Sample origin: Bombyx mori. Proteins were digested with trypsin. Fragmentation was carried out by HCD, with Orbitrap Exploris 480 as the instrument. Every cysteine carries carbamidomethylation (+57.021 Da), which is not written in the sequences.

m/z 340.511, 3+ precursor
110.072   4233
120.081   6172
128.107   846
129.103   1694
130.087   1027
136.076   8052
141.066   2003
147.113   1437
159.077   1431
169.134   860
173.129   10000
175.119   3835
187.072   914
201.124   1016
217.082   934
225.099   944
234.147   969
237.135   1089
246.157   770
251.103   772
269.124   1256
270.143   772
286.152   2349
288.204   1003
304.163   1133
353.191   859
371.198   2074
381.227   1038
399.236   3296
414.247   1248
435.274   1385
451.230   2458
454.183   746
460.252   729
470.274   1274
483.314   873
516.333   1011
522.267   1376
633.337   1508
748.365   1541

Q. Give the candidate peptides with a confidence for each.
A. SLADYVHSK - confident

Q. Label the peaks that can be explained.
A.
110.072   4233 H immonium
120.081   6172 unassigned
128.107   846 unassigned
129.103   1694 y1-H2O
130.087   1027 y1-NH3
136.076   8052 Y immonium
141.066   2003 unassigned
147.113   1437 y1
159.077   1431 internal AD-CO
169.134   860 unassigned
173.129   10000 a2
175.119   3835 unassigned
187.072   914 internal AD
201.124   1016 b2
217.082   934 unassigned
225.099   944 internal HS
234.147   969 y2
237.135   1089 internal VH
246.157   770 unassigned
251.103   772 unassigned
269.124   1256 unassigned
270.143   772 unassigned
286.152   2349 unassigned
288.204   1003 unassigned
304.163   1133 unassigned
353.191   859 y3-H2O
371.198   2074 unassigned
381.227   1038 unassigned
399.236   3296 unassigned
414.247   1248 unassigned
435.274   1385 unassigned
451.230   2458 unassigned
454.183   746 unassigned
460.252   729 unassigned
470.274   1274 y4
483.314   873 unassigned
516.333   1011 unassigned
522.267   1376 unassigned
633.337   1508 y5
748.365   1541 y6

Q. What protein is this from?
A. Alpha-galactosidase (A0A8R2M0E5), residues 112 to 120 (not unique: other genes encoding it, 1).

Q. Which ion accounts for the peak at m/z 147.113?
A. m/z 147.113 is due to y1, that is, the last residue (K), charge 1+.

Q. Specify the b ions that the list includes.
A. b2.

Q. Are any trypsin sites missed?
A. Zero.